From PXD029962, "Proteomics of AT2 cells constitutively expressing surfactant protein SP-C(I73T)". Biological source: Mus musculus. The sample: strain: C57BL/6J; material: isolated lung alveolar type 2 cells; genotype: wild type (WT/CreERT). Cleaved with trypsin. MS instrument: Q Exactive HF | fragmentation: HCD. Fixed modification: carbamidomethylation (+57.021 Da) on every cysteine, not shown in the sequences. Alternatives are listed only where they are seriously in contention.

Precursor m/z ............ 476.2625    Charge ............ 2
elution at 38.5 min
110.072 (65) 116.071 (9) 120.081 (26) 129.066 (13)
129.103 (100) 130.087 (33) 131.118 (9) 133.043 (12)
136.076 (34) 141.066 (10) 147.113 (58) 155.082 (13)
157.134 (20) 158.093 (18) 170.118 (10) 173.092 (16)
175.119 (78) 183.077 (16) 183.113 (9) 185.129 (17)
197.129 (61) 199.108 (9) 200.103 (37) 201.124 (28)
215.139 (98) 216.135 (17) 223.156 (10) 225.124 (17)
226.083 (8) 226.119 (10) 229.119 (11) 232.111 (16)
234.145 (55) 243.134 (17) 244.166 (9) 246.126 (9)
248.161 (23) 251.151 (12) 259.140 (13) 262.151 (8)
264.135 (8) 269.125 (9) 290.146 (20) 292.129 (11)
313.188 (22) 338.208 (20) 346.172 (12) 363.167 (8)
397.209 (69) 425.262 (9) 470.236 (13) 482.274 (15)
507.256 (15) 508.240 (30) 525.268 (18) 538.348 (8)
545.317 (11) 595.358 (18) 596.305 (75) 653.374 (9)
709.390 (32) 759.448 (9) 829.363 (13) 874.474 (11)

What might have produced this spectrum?
ELLAQYSK (prob. 99%)

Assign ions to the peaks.
m/z 147.113: y1 +K
m/z 234.145: y2 +S
m/z 397.209: y3 +Y
m/z 525.268: y4 +Q
m/z 596.305: y5 +A
m/z 709.390: y6 +L
m/z 243.134: b2 +EL
m/z 129.103: y1-H2O
m/z 130.087: y1-NH3
m/z 216.135: y2-H2O
m/z 507.256: y4-H2O
m/z 508.240: y4-NH3
m/z 290.146: y5-NH3 2+
m/z 225.124: b2-H2O
m/z 338.208: b3-H2O
m/z 215.139: a2
m/z 157.134: internal LA-CO
m/z 185.129: internal LA
m/z 200.103: internal AQ
m/z 264.135: internal QY-CO
m/z 292.129: internal QY
m/z 363.167: internal AQY
m/z 136.076: Y immonium
Likely also present: LQAEIDTLKNQR, charge 3, m/z 476.93; its peaks: y1 175.119, b3 313.188, y4 545.317, y6 759.448, y7 874.474